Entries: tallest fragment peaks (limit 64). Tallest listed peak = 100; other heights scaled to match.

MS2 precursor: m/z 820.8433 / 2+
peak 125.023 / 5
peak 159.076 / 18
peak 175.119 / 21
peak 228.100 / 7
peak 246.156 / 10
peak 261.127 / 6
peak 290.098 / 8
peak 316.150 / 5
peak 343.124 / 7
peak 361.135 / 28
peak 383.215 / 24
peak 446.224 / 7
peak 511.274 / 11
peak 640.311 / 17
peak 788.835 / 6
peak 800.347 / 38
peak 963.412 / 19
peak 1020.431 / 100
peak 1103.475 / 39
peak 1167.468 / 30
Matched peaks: y1 +R 175.119, y2 +A 246.156, y3 +H 383.215, y4 +Q 511.274, y5 +E 640.311, y6 +C[+57.0215] 800.347, y7 +Y 963.412, y8 +G 1020.431, y9 +M[+15.9949] 1167.468, b2 +AS 159.076, b4 +SD 361.135, y9-CH4SO 1103.475, b3-H2O 228.100, b4-H2O 343.124, internal LM[+15.9949] 261.127, internal SSD 290.098, internal SDL 316.150
Top candidate: ASSDLM[+15.9949]GYC[+57.0215]EQHAR, confident, 99%
Calculated mass: 1639.6719 Da
Intensity explained: 96%
Bond coverage: 11 of 13
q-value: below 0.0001
Protein match: Guanine nucleotide-binding protein G(I)/G(S)/G(O) subunit gamma-7 (Gng7, Q61016)
Position in protein: 31-44
Species: Mus musculus
Neutral mass: 1639.672 Da

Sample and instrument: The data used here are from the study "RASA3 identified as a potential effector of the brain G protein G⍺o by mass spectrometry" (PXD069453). Sample source (organism): Mus musculus. Experimental condition: material: whole brain lysate immunoprecipitate; treatment: anti-Gαo IP, GDP; dose: 100 µM nucleotide; extract: gel plug in-gel tryptic digest. Digested with trypsin. The instrument used was Q Exactive Plus.